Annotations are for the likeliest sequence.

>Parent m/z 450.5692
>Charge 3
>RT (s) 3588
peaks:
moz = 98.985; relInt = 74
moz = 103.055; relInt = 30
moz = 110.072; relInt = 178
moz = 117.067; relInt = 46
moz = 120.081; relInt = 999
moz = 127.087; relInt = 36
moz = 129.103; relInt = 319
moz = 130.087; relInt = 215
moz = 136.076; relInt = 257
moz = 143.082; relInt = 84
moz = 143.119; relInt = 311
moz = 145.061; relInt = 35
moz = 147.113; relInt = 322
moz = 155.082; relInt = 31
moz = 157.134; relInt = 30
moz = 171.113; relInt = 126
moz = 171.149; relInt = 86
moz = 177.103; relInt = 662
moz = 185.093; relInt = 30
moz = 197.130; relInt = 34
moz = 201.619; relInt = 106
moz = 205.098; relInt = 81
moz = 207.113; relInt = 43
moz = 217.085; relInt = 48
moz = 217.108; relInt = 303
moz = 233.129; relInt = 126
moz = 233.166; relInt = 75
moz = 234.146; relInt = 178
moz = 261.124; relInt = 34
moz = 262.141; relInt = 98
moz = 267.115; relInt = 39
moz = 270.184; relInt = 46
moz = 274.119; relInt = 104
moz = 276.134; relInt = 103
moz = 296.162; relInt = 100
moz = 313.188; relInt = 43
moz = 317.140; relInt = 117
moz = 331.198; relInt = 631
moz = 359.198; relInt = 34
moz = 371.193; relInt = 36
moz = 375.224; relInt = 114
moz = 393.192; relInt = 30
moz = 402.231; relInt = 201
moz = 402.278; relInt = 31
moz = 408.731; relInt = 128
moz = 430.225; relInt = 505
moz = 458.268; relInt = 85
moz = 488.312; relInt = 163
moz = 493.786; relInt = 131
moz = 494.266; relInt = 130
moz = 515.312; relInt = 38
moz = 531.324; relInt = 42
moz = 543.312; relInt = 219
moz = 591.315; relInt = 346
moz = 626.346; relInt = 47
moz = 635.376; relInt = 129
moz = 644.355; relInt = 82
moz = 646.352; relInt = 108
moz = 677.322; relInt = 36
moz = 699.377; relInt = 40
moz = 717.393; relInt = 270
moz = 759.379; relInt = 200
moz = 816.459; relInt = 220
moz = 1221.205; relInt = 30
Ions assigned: 331.198 is y3+; 430.225 is b3+; 591.315 is y5+; 147.113 is y1+; 129.103 is y1-H2O+; 136.076 is immonium Y; 543.312 is b4+; 130.087 is y1-NH3+; 402.231 is a3+; 759.379 is b6+; 234.146 is y2+; 494.266 is y4+; 317.140 is b2+; 296.162 is y5++; 644.355 is b5+; 626.346 is b5-H2O+; 313.188 is y3-H2O+; 515.312 is a4+; 371.193 is b6-H2O++
Suggested sequence: RC(cam)ILTDPYPSK (prob. 0.99)
Elemental formula: C59H96N16O18S
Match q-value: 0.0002
Stretches of unproven order: R1-C2

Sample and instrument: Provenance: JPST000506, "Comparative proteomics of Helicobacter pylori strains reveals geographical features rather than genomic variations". Recorded for this sample: organism: Helicobacter pylori. Digestion: trypsin.